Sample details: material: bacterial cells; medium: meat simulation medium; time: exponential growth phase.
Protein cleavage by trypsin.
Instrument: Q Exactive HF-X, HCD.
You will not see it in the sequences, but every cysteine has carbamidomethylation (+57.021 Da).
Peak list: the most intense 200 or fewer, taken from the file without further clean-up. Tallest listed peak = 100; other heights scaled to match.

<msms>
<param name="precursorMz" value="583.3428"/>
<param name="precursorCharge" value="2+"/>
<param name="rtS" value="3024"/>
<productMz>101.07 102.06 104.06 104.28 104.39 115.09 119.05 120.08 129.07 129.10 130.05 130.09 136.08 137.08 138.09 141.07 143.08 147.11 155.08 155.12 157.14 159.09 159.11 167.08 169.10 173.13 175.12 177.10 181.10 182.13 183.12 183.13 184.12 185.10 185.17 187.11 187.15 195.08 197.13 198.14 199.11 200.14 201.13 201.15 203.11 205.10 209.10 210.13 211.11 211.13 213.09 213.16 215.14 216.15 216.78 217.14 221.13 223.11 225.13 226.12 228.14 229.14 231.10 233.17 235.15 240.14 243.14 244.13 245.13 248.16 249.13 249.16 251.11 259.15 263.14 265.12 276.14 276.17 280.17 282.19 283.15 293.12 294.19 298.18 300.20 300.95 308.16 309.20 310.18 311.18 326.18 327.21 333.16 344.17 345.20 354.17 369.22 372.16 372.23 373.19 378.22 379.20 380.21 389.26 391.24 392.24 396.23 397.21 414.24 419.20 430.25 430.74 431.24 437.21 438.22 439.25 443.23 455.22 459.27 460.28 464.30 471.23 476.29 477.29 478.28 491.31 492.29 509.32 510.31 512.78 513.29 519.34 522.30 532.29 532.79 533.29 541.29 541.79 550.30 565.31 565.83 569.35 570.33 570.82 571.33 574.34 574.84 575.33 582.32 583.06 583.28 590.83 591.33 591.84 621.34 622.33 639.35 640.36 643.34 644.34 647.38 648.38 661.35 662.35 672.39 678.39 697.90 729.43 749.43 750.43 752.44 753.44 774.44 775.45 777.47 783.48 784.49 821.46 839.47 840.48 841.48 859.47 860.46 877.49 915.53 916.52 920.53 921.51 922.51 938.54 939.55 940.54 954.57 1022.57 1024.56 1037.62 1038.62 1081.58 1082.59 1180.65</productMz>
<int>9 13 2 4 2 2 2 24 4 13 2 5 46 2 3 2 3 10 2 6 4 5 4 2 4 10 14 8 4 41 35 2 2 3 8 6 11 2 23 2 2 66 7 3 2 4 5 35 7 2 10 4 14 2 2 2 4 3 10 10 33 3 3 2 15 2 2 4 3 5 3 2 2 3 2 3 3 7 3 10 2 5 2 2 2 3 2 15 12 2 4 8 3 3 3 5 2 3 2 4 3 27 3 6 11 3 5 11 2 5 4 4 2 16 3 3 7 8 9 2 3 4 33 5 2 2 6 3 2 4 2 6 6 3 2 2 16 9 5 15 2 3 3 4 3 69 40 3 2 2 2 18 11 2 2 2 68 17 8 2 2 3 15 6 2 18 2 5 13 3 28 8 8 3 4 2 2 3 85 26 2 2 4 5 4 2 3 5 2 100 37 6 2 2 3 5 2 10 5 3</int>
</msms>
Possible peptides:
1. QVVSLYSLTR: 99%
Formula: C52H88N14O16
Intensity explained: 57%
Bond coverage: 9 of 9
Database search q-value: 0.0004
Protein: ATP synthase subunit alpha (atpA, A0A1D2K0N9)
Species: Brochothrix thermosphacta
Measured neutral mass: 1164.671 Da
Annotated peaks:
938.54	y8
839.47	y7
574.34	prec-H2O(2+)
639.35	y5
200.14	a2
136.08	imm(Y)
574.84	prec-H2O(2+)+i
939.55	y8+i
210.13	b2-H2O
183.12	int SL-H2O
228.14	b2
476.29	y4
752.44	y6
840.48	y7+i
197.13	int LT-H2O
640.36	y5+i
309.20	b3-H2O
215.14	int LT
175.12	y1
310.18	b3-NH3
397.21	b4-NH3
187.15	int LT-CO
173.13	int SL-CO
282.19	int VSL-H2O
101.07	a1
753.44	y6+i
327.21	b3
201.13	int SL
276.17	y2
211.11	b2-NH3
187.11	int VS
389.26	y3
477.29	y4+i
921.51	y8-NH3
396.23	b4-H2O
1037.62	y9
169.10	int VS-H2O
159.11	int VS-CO
575.33	prec-H2O(2+)+2i
201.15	a2+i
821.46	y7-H2O
223.11	int YS-CO
509.32	b5-H2O
259.15	y2-NH3
229.14	b2+i
920.53	y8-H2O
137.08	imm(Y)+i
300.20	int VSL
621.34	y5-H2O
841.48	y7+2i
184.12	int SL-H2O+i
216.15	int LT+i
922.51	y8-NH3+i
211.13	b2-H2O+i
1038.62	y9+i
251.11	int YS
198.14	int LT-H2O+i
311.18	y5-H2O(2+)
622.33	y5-NH3
414.24	b4
Apparently also in the isolation window: EPYVISVMTK, charge 2, m/z 583.82; its peaks: y1 147.11, y2 248.16, y3 379.20, y4 478.28, y5 565.31, y6 678.39, y7 777.47